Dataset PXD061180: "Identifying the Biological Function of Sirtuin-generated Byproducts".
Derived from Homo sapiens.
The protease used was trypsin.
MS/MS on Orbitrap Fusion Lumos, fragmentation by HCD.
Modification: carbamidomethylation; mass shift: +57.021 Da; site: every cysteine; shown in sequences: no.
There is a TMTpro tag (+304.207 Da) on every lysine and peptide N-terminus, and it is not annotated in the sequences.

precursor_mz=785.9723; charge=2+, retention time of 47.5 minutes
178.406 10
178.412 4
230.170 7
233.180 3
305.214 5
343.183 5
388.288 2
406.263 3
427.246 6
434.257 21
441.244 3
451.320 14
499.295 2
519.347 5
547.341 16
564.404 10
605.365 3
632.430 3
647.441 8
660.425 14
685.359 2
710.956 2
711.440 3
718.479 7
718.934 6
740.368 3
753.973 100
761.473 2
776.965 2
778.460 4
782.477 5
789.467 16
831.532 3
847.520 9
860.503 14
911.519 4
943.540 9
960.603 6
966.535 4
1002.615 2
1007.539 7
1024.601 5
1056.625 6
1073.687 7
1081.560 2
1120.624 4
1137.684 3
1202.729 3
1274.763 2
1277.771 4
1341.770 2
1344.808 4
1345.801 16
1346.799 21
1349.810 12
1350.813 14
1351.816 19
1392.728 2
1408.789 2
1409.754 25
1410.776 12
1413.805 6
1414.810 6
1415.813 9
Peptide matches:
#1 EIIEAM[Oxidation]LK (confidence 99%)
Modifications: oxidation on M6
Elemental formula: C58[13C]14H125N11[15N]4O20S
Theoretical neutral mass: 1569.9297 Da
Matched intensity: 57%
Cleavages seen: 7 of 7
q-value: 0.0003
Protein match: Lysosome membrane protein 2 (SCARB2, Q14108)
Protein positions: 154-161
Labelled peaks:
ion	m/z
cleaved tag	305.214
a1	406.263
b1	434.257
y1	451.320
a2	519.347
b2	547.341
y2	564.404
a3	632.430
y3-CH4SO	647.441
b3	660.425
y3	711.440
y4-CH4SO	718.479
parent-CH4SO++	753.973
a4	761.473
parent-H2O++	776.965
y4	782.477
b4	789.467
y5-CH4SO	847.520
b5	860.503
y5	911.519
b6-CH4SO	943.540
y6-CH4SO	960.603
b6	1007.539
y6	1024.601
b7-CH4SO	1056.625
y7-CH4SO	1073.687
b7	1120.624
y7	1137.684